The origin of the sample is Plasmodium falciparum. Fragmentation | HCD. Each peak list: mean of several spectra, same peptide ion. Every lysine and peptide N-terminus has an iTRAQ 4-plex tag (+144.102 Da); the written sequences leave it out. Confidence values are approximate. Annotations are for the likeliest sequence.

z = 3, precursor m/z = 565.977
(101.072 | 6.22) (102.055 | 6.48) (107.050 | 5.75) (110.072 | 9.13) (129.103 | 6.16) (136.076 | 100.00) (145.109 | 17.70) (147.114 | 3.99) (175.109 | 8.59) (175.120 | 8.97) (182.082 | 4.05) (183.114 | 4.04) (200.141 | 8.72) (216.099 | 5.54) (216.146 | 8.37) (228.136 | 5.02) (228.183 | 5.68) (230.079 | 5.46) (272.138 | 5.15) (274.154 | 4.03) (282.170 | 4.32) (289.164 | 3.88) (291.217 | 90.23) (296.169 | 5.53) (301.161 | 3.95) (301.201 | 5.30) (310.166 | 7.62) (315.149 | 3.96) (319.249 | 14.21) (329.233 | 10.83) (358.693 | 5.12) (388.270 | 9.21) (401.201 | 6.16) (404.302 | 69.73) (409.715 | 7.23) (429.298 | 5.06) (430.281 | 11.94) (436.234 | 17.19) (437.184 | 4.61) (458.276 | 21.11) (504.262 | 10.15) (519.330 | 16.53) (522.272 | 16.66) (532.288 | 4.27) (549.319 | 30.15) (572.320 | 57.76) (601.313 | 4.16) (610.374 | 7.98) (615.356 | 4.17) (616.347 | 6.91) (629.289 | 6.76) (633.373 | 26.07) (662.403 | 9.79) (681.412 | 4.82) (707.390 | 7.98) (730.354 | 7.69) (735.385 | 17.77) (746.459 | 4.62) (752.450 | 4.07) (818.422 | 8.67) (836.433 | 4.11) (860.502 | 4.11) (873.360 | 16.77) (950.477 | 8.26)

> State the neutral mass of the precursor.
1694.909 Da, found by subtracting 1.00728 from the m/z and multiplying the difference by 3.

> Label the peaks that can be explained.
102.055  Imm-E
136.076  Imm-Y
145.109  whole tag
200.141  internal-NI-CO
216.099  internal-TN
216.146  b1
228.136  internal-NI
230.079  internal-ND
291.217  y1
329.233  b2
404.302  y2
430.281  a3
458.276  b3
519.330  y3
572.320  b4
615.356  y4-H2O
616.347  y4-NH3
633.373  y4
707.390  a5
735.385  b5
746.459  y5
818.422  b6-H2O
836.433  b6
860.502  y6
950.477  b7

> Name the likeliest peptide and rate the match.
ALENYTNINDIK
Estimated probability: 99%